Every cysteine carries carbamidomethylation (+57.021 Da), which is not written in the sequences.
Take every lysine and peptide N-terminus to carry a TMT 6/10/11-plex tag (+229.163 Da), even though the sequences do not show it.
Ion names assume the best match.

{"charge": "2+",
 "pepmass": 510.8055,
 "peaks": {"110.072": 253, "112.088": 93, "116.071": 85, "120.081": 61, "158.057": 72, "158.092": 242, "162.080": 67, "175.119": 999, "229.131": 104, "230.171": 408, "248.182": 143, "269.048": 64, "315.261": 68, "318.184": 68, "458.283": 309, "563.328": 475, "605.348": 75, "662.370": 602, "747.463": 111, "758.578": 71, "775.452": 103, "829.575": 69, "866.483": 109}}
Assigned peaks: immonium R-NH3 (112.088); immonium F (120.081); y1-NH3 (158.092); y1 (175.119); y2-NH3 (229.131); whole tag (230.171); a1 (315.261); b2 (458.283); y5 (563.328); b3 (605.348); b4 (662.370); a5 (747.463); b5 (775.452)
Proposed sequence: LDFGLAR
Assignment confidence: leaning
Runners-up: IDFGLAR (doubtful)
Precursor neutral mass: 1019.596 Da

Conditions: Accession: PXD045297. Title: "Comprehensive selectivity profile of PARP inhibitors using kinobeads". This one is from Homo sapiens. Conditions of this sample: material: lysate mix of HEK293, K-562, HepG2 cells and placenta; method: kinobeads pull-down, TMT labelled. Protein cleavage by trypsin.